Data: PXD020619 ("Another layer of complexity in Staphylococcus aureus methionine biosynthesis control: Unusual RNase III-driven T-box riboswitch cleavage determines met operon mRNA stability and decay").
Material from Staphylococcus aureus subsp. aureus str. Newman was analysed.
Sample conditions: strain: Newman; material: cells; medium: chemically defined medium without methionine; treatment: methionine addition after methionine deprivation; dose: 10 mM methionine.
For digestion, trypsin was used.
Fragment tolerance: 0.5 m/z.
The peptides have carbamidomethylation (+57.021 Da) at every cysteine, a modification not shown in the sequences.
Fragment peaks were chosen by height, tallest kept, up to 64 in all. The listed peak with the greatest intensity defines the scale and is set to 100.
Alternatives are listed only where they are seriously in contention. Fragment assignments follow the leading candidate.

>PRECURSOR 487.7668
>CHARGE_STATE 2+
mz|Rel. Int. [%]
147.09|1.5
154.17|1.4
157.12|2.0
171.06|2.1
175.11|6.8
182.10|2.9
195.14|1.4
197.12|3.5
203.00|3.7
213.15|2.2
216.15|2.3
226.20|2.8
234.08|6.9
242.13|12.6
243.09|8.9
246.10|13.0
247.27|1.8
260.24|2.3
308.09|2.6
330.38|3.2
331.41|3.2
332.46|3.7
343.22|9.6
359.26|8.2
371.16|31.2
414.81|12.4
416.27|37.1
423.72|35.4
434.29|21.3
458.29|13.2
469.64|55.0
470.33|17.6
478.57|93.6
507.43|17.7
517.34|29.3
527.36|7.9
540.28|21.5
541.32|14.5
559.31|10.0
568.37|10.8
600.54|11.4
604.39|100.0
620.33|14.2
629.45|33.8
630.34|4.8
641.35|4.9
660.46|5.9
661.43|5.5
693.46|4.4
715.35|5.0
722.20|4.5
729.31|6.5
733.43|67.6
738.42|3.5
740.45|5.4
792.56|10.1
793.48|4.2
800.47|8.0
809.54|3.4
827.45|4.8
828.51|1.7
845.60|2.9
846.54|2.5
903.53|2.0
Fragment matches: 157.12 y1-H2O, 175.11 y1, 242.13 b3, 246.10 y2, 343.22 a4, 359.26 y3, 371.16 b4, 414.81 y8-H2O²⁺, 416.27 y4, 423.72 y8²⁺, 458.29 b5, 478.57 precursor-H2O²⁺, 517.34 y5, 559.31 b6, 604.39 y6, 715.35 y7-H2O, 729.31 b8, 733.43 y7, 800.47 b9, 903.53 y9
Best candidate: AGLESTGIAR (confidence 0.99)
Mods: none
Chemical formula: C40H71N13O15
Calculated mass: 973.5193 Da
Precursor error: -0.2 ppm
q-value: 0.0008
Protein: Oxidoreductase (NWMN_1678, A0A0H3KH77)
Position in protein: 61-70
Precursor neutral mass: 973.519 Da
Residues the ladder does not order: none